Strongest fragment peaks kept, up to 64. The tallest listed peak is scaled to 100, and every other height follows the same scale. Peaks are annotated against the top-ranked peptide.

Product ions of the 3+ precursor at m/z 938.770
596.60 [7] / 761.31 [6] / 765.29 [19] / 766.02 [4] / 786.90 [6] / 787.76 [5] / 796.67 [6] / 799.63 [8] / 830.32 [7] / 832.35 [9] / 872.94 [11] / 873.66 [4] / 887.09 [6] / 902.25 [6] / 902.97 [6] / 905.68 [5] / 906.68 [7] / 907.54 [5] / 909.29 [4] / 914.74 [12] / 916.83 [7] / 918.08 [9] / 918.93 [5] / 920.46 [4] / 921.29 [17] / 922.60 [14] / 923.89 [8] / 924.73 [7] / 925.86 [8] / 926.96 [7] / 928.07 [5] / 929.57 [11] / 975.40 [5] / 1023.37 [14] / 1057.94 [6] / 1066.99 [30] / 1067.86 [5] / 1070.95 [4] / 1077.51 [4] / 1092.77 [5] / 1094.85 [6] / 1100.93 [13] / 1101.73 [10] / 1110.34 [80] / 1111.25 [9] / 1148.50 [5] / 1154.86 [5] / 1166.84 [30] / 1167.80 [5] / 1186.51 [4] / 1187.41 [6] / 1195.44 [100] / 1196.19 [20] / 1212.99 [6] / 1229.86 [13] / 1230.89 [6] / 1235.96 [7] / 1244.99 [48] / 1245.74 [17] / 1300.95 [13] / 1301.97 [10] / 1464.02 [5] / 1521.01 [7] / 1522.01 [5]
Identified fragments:
y14²⁺: 786.90
y16²⁺ +AT: 872.94
y17²⁺ +V: 922.60
y19²⁺ +NS: 1023.37
y21²⁺ +SS: 1110.34
y22²⁺ +I: 1166.84
y23²⁺ +G: 1195.44
y24²⁺ +V: 1244.99
y10-NH3: 1077.51
y21-H2O²⁺: 1100.93
Assignment: GVAVVGISSNSVATHPEDGPEMM(ox)AEDAK (tentative); GVAVVGISSNSVATHPEDGPEM(ox)MAEDAK (speculative)
Protein: glutaredoxin-dependent peroxiredoxin (SELMODRAFT_86039, D8R5M4); Taxon: Selaginella moellendorffii

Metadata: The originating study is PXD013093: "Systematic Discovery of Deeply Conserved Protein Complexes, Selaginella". Organism: Selaginella moellendorffii. Recorded for this sample: run type: fraction series; material: green tissue; extract: native protein extract, size exclusion chromatography; fraction: SEC fraction 26. Digest: trypsin. Mass spectrometer used: Orbitrap Fusion Lumos. Expect fragment mass errors of up to 0.5 m/z.